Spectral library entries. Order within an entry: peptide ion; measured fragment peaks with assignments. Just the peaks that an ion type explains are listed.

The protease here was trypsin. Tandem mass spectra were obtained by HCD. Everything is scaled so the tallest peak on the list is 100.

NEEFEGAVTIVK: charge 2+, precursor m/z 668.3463
147.112	67	y1
216.097	62	a2
226.081	34	b2-H2O
227.066	19	b2-NH3
244.092	100	b2
246.182	13	y2
357.178	25	int EGAV
373.135	66	b3
460.315	18	y4
687.442	28	y7
816.476	37	y8
963.546	69	y9
1092.572	23	y10
Probability: 99%

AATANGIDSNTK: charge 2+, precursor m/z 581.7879
143.081	25	b2
145.097	20	int AT-CO
147.112	51	y1
155.081	8	int AT-H2O
171.112	11	int GI
173.091	14	int AT
226.118	24	b3-H2O
244.129	38	b3
248.161	15	y2
297.156	23	b4-H2O
449.237	45	y4
564.261	62	y5
677.352	14	y6
734.366	100	y7
848.409	89	y8
919.451	26	y9
1020.506	18	y10
Probability: 99%

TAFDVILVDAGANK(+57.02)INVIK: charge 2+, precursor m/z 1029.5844
145.097	10	a2
147.112	12	y1
173.092	27	b2
260.197	11	y2
263.103	8	int FD
320.160	11	b3
328.188	10	int DVI
334.140	16	int AFD
362.173	17	int FDV
417.177	21	b4-H2O
433.210	10	int AFDV
435.187	60	b4
473.308	16	y4
506.263	26	a5
516.246	34	b5-H2O
534.255	68	b5
586.394	12	y5
619.344	9	a6
629.330	24	b6-H2O
647.338	51	b6
742.414	12	b7-H2O
760.424	19	b7
771.511	9	y6
885.553	12	y7
1013.612	45	y9
1084.648	43	y10
1182.645	11	y11-NH3
1199.676	100	y11
1281.708	8	y12-NH3
1298.742	88	y12
1411.829	81	y13
1524.909	53	y14
Probability: 90%